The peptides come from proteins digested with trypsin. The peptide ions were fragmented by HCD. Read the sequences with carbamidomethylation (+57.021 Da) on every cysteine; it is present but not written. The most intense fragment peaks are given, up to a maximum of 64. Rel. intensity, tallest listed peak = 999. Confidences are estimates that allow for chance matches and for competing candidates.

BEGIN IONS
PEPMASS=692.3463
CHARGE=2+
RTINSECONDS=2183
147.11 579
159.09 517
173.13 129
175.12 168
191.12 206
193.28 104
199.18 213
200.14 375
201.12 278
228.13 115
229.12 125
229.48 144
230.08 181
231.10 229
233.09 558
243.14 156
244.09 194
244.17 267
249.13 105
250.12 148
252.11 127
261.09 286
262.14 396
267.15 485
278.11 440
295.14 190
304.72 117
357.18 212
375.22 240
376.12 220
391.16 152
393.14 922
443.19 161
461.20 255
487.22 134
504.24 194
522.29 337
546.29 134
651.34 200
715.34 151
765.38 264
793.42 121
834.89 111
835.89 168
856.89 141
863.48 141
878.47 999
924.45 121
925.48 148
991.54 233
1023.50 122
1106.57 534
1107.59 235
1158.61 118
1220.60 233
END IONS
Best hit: YNDILNEFIDK, 0.99
Chemical formula: C63H94N14O21; Calculated monoisotopic mass: 1382.6718 Da; Precursor mass error: +4.5 ppm; Backbone bonds with an ion: 10 of 10; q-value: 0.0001; Observed mass: 1382.678 Da
Assigned peaks: 147.11 = y1 | 200.14 = int. LN-CO | 201.12 = int. DI-CO | 228.13 = int. LN | 229.12 = int. DI | 230.08 = int. ND | 244.09 = int. NE | 250.12 = a2 | 261.09 = b2-NH3 | 262.14 = y2 | 278.11 = b2 | 357.18 = int. LNE | 375.22 = y3 | 376.12 = b3-NH3 | 391.16 = int. NEF | 393.14 = b3 | 504.24 = int. LNEF | 522.29 = y4 | 651.34 = y5 | 715.34 = b6-H2O | 765.38 = y6 | 878.47 = y7 | 991.54 = y8 | 1106.57 = y9 | 1220.60 = y10